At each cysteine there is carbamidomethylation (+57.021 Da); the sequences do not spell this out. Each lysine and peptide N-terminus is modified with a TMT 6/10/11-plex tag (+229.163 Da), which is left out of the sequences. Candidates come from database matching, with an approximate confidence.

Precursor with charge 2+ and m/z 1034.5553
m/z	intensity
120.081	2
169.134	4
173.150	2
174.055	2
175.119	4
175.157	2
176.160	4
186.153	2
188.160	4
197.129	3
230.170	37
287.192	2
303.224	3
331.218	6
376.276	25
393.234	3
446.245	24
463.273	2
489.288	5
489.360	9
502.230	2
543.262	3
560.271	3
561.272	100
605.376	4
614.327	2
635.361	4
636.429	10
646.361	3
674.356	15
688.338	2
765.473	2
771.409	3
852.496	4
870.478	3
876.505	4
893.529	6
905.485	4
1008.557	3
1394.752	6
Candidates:
1. TDDIPVW[Trp->Kynurenin]DQEFLK - 90%
Modifications: oxidation to kynurenine on W7
Error: +1.5 ppm
Cleavages seen: 12 of 12
Observed mass: 2067.096 Da
Order not fixed by the main ion series: none
Ions assigned:
376.276	y1
489.360	y2
636.429	y3
765.473	y4
893.529	y5
1008.557	y6
1394.752	y9
331.218	b1
446.245	b2
561.272	b3
674.356	b4
771.409	b5
870.478	b6
876.505	y5-NH3
543.262	b3-H2O
303.224	a1
646.361	a4
169.134	internal PV-CO
197.129	internal PV
502.230	internal PVW[Trp->Kynurenin]D
120.081	immonium F
230.170	cleaved tag

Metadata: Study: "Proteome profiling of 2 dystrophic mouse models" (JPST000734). The biological material was derived from Mus musculus. The digesting enzyme was trypsin. Fragment spectra were generated by HCD and measured on Q Exactive.